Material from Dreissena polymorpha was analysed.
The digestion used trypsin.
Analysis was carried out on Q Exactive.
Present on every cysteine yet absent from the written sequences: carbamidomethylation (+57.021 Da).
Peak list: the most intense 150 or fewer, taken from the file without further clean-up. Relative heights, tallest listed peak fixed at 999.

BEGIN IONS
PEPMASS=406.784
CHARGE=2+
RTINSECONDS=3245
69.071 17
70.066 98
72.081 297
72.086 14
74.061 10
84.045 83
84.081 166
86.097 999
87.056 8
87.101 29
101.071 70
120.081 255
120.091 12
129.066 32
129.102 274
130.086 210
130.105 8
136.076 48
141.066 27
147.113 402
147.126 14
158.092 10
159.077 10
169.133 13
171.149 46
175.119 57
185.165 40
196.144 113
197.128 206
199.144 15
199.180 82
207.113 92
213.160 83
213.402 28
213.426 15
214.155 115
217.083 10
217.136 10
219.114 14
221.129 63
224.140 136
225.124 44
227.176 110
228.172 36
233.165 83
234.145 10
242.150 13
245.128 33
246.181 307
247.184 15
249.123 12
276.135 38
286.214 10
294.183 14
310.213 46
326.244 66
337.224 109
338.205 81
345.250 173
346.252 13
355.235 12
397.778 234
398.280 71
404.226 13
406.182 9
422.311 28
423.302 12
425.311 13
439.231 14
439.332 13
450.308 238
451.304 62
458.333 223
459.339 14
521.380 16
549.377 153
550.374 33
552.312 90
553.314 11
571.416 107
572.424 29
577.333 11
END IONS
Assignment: QLILVVK
Match probability: 99%
Modifications: none
Calculated mass: 811.5531 Da
Intensity explained: 75%
Neutral mass: 811.553 Da
Stretches of unproven order: Q1-L2
Matched peaks: {"72.08": "immonium V", "84.05": "immonium Q-NH3", "84.08": "immonium K-NH3", "86.10": "immonium L/I", "87.10": "immonium L/I 13C", "101.07": "a1", "129.10": "y1-H2O", "130.09": "y1-NH3", "130.11": "y1-H2O 13C", "147.11": "y1", "171.15": "int VV-CO", "185.17": "int LV-CO", "199.14": "int VV", "199.18": "int LI-CO", "213.16": "int LV", "214.16": "a2", "224.14": "b2-H2O", "225.12": "b2-NH3", "227.18": "int LI", "228.17": "y2-H2O", "242.15": "b2", "246.18": "y2", "247.18": "y2 13C", "286.21": "y5^2", "326.24": "int ILV", "337.22": "b3-H2O", "338.21": "b3-NH3", "345.25": "y3", "346.25": "y3 13C", "355.24": "b3", "397.78": "p-H2O^2", "398.28": "p-H2O^2 13C", "425.31": "int ILVV", "450.31": "b4-H2O", "458.33": "y4", "459.34": "y4 13C", "549.38": "b5-H2O", "571.42": "y5", "572.42": "y5 13C"}